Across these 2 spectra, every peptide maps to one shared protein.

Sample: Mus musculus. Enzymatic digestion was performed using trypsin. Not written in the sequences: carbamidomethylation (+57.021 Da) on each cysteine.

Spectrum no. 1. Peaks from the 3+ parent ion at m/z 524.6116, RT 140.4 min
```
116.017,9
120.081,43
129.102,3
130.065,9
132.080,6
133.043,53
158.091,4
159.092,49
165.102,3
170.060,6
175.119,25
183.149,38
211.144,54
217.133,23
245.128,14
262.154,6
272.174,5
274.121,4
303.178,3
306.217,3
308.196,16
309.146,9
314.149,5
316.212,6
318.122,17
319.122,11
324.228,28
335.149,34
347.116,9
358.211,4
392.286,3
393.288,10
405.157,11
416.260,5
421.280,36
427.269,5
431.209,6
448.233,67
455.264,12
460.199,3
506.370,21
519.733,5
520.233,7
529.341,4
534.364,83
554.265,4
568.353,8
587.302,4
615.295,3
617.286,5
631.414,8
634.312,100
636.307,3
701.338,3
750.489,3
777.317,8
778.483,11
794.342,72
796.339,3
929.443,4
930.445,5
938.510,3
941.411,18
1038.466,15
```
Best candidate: LPIPLPFCWLCR [probable]
What each peak is: 120.081 [imm. F], 133.043 [imm. C(cam)], 158.091 [y1-NH3], 159.092 [imm. W], 175.119 [y1], 183.149 [a2], 211.144 [b2], 217.133 [int(PF-CO)], 245.128 [int(PF)], 274.121 [int(LC)], 306.217 [b3-H2O], 308.196 [int(PIP)], 309.146 [y4-NH3++], 318.122 [y2-NH3], 319.122 [int(CW-CO)], 324.228 [b3], 335.149 [y2], 347.116 [int(CW)], 358.211 [int(LPF)], 393.288 [a4], 405.157 [int(PFC)], 421.280 [b4], 431.209 [y3-NH3], 448.233 [y3], 455.264 [int(PLPF)], 460.199 [int(CWL)], 506.370 [a5], 519.733 [y7++], 534.364 [b5], 615.295 [int(PLPFC)], 617.286 [y4-NH3], 631.414 [b6], 634.312 [y4], 750.489 [a7], 777.317 [y5-NH3], 778.483 [b7], 794.342 [y5], 938.510 [b8], 941.411 [y6], 1038.466 [y7]

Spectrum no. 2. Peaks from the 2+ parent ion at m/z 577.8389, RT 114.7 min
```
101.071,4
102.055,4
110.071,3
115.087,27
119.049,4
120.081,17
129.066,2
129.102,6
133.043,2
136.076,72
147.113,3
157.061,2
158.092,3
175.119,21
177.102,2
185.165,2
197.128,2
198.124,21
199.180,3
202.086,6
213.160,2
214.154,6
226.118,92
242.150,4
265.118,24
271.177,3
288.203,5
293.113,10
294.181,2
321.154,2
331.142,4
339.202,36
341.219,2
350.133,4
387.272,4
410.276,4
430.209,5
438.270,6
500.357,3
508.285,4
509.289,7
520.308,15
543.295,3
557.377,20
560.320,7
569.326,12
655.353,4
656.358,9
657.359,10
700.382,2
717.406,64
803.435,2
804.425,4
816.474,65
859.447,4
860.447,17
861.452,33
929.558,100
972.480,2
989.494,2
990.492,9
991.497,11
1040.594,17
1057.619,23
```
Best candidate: PQLVCGLVLR [secure]
What each peak is: 101.071 [imm. Q], 133.043 [imm. C(cam)], 158.092 [y1-NH3], 175.119 [y1], 185.165 [int(LV-CO)], 198.124 [a2], 213.160 [int(LV)], 214.154 [int(QL-CO)], 226.118 [b2], 242.150 [int(QL)], 271.177 [y2-NH3], 288.203 [y2], 331.142 [int(CGL)], 339.202 [b3], 341.219 [int(QLV)], 387.272 [y3], 410.276 [a4], 430.209 [int(LVCG)], 438.270 [b4], 500.357 [y4], 557.377 [y5], 569.326 [p-NH3++], 700.382 [y6-NH3], 717.406 [y6], 816.474 [y7], 929.558 [y8], 1040.594 [y9-NH3], 1057.619 [y9]

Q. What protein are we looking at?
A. Pulmonary surfactant-associated protein B (Sftpb, P50405).

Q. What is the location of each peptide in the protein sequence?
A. LPIPLPFCWLCR (192-203), PQLVCGLVLR (258-267).

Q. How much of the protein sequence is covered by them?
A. 22 of the 377 residues, or 6%.